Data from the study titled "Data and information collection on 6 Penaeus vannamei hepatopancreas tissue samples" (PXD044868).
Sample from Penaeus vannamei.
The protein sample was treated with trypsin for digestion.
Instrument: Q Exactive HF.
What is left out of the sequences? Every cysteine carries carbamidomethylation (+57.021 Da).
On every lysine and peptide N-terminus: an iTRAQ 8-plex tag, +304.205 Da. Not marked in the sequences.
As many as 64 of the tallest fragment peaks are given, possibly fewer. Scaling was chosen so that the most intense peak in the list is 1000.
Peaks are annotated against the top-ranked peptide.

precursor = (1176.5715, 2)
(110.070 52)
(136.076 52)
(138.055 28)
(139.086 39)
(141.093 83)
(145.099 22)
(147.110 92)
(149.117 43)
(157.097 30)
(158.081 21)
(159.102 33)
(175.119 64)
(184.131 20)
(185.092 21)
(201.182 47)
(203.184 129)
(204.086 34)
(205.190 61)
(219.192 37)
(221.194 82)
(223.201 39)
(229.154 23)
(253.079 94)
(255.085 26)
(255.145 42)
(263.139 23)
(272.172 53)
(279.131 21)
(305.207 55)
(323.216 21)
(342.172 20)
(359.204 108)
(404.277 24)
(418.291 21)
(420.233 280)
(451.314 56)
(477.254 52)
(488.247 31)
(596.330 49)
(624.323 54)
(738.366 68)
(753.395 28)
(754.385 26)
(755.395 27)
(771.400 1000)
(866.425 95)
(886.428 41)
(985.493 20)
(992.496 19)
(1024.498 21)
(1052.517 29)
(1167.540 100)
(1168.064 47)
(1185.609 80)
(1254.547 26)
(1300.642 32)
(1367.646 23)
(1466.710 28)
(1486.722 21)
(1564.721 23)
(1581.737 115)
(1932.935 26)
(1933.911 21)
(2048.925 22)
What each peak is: y1+ +R = 175.12, y2+ +P = 272.17, y3+ +S = 359.20, y4+ +E = 488.25, y7+ +PSV = 771.40, y8+ +D = 886.43, y9+ +V = 985.49, y11+ +SL = 1185.61, y12+ +D = 1300.64, y13+ +W = 1486.72, y17+ = 1932.94, b1+ +D = 420.23, b2+ +G = 477.25, b3+ +F = 624.32, b4+ +N = 738.37, b5+ +Q = 866.43, b6+ +W = 1052.52, b7+ +D = 1167.54, b8+ +S = 1254.55, b9+ +L = 1367.65, b10+ +V = 1466.71, b11+ +D = 1581.74, y2-NH3+ = 255.15, y3-NH3+ = 342.17, y7-H2O+ = 753.40, y7-NH3+ = 754.39, b11-NH3+ = 1564.72, a3+ = 596.33, precursor-NH3++ = 1168.06, int. PS-CO = 157.10, int. PS = 185.09
Rank 1: DGFNQWDSLVDPSVESPR - secure, 99%
Molecular formula: C96[13C]7H154N27[15N]O35
Theoretical neutral mass: 2351.1337 Da
Error: -2.2 ppm
Cleavages seen: 15 of 17
Order not shown by the fragments: P12-V14